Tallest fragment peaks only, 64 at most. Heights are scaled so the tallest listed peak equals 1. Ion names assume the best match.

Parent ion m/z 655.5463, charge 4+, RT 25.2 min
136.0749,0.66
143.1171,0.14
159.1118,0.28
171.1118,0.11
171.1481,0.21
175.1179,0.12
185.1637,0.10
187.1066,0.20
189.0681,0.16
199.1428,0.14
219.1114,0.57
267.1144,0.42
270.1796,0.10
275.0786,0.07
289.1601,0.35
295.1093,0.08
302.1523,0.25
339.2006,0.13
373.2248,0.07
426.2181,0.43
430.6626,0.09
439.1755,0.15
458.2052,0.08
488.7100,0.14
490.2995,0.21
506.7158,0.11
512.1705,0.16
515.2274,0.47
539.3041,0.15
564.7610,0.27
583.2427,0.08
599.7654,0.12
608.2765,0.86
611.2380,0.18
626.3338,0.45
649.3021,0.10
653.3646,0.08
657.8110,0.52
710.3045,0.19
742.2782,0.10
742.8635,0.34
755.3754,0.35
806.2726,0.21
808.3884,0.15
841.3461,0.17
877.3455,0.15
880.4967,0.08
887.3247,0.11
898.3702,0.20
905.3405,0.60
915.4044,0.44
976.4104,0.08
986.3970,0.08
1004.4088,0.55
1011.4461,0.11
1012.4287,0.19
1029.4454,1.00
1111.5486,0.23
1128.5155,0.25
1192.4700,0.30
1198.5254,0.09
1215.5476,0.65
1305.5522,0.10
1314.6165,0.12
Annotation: 175.1179 = y1, 289.1601 = y2, 426.2181 = y3, 539.3041 = y4, 626.3338 = y5, 755.3754 = y6, 915.4044 = y7, 458.2052 = y7^2, 1029.4454 = y8, 515.2274 = y8^2, 1128.5155 = y9, 564.7610 = y9^2, 1215.5476 = y10, 608.2765 = y10^2, 1314.6165 = y11, 657.8110 = y11^2, 742.8635 = y13^2, 808.3884 = y14^2, 295.1093 = b2, 806.2726 = b7, 905.3405 = b8, 1004.4088 = b9, 1192.4700 = b11, 1305.5522 = b12, 898.3702 = y7-NH3, 1011.4461 = y8-H2O, 1012.4287 = y8-NH3, 506.7158 = y8-NH3^2, 1198.5254 = y10-NH3, 599.7654 = y10-NH3^2, 649.3021 = y11-NH3^2, 887.3247 = b8-H2O, 986.3970 = b9-H2O, 267.1144 = a2, 877.3455 = a8, 976.4104 = a9, 143.1171 = internal GL-CO, 159.1118 = internal VS-CO, 171.1118 = internal GL, 171.1481 = internal VV-CO, 187.1066 = internal VS, 189.0681 = internal MG, 199.1428 = internal VV, 270.1796 = internal GLV, 275.0786 = internal NC(+57.02), 302.1523 = internal MGL, 136.0749 = immonium Y
Match: YMN(+0.98)GHSDVVMGLVSVNC(+57.02)ESLHNR, very likely
Modified residues: deamidation on N3 and carbamidomethylation on C17; Formula: C108H171N33O37S3; Theoretical neutral mass: 2618.1676 Da; Precursor mass error: -4.4 ppm; Bonds covered: 17 of 22; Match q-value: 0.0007; Protein's organism: Homo sapiens; Measured neutral mass: 2618.156 Da

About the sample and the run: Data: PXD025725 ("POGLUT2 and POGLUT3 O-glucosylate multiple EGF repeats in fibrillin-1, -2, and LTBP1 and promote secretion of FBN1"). Sampled organism(s): Homo sapiens. The sample: strain: HEK293T; material: recombinant protein purified from conditioned medium; genotype: wild type; protein: LTBP1. Protease: trypsin. Fragmentation was carried out by HCD, with Q Exactive as the instrument.